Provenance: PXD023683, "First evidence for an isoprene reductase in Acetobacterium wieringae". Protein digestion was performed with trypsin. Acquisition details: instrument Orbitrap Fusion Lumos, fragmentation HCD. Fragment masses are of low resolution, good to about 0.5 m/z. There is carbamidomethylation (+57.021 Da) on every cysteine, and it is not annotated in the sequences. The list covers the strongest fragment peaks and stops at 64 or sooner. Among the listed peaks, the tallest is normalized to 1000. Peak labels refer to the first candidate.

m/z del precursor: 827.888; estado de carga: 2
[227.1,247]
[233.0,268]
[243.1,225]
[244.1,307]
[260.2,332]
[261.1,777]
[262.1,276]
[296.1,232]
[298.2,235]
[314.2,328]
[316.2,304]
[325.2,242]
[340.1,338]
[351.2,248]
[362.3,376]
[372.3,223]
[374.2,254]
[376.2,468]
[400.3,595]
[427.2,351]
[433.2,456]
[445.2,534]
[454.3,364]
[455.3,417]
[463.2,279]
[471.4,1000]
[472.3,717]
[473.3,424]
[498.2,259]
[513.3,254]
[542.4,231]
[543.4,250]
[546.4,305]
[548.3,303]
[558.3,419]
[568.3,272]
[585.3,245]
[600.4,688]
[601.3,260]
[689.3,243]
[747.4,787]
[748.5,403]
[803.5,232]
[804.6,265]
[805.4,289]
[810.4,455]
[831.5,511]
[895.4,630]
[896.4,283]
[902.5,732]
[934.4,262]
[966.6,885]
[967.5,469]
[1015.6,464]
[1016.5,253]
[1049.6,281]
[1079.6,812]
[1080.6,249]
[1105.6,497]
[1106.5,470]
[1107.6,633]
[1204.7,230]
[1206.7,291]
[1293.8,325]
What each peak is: {"y3 +TNK": 362.3, "y4 +A": 433.2, "y5 +I": 546.4, "y8 +SM(+15.99)D": 895.4, "y9 +A": 966.6, "y10 +L": 1079.6, "b3 +MED": 376.2, "b4 +S": 463.2, "b6 +LL": 689.3, "b12": 1293.8, "b4-H2O": 445.2, "b5-H2O": 558.3, "b11-H2O": 1204.7, "a2": 233.0, "b2-H2O or y2-H2O": 243.1, "y2 or b2": 261.1, "y8 iso1": 896.4, "y9 iso1": 967.5, "y10 iso1": 1080.6}
Likeliest peptide: MEDSLLASM(+15.99)DIATNK, probability 0.99
Modified residues: oxidation on M9
Formula: C67H115N17O27S2
Monoisotopic mass: 1653.7590 Da
Intensity explained: 33%
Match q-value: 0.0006
Observed mass: 1653.761 Da
Residues whose order the peaks leave open: M1-D3, S8-D10, T13-K15